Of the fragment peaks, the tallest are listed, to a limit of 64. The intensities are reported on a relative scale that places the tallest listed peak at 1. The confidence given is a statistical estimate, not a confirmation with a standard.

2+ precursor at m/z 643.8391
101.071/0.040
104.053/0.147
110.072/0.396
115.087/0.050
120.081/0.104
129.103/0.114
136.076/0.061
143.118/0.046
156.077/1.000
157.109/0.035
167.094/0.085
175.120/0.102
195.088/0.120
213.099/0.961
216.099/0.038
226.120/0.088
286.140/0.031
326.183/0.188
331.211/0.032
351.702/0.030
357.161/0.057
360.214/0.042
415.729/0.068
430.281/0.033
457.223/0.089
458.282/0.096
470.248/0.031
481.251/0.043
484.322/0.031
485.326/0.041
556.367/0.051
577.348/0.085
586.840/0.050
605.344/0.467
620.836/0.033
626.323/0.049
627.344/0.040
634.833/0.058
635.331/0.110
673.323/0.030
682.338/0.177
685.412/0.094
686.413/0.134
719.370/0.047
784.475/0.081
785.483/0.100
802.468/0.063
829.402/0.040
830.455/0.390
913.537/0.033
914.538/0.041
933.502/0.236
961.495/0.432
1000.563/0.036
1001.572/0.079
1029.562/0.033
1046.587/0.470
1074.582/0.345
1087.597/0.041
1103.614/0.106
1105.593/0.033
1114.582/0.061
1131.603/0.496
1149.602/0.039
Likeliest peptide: RSTIFPQMIGH (prob. 0.99)
Mods: none | Intensity explained: 78% | Peptide ends: one end was not made by the enzyme | Order not shown by the fragments: R1-I4
Ions assigned: imm(Q) (101.07) | imm(M) (104.05) | imm(H) (110.07) | imm(F) (120.08) | y1 (156.08) | y2-H2O (195.09) | y2 (213.10) | int(PQ) (226.12) | y3 (326.18) | b6(2+) (351.70) | int(PQM) (357.16) | b7(2+) (415.73) | y4 (457.22) | int(PQMI) (470.25) | b8(2+) (481.25) | a5 (577.35) | b5 (605.34) | precursor-H2O(2+) (634.83) | precursor-NH3(2+) (635.33) | y6 (682.34) | y7 (829.40) | b7 (830.46) | a8 (933.50) | b8 (961.50) | a9 (1046.59) | b9 (1074.58) | a10 (1103.61) | b10-NH3 (1114.58) | b10 (1131.60)

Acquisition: Sample: Desulfofundulus sp. TPOSR. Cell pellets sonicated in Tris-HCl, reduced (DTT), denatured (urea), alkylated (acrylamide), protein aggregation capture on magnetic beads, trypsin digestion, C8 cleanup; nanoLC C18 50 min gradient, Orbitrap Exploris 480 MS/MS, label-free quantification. The sample: strain: TPOSR (DSM 110707); genome: GCF_011393055.1; material: cells; treatment: lactate (20 mM) as electron donor; time: mid-exponential phase. Proteins were digested with trypsin. Data were collected with HCD fragmentation on Orbitrap Exploris 480.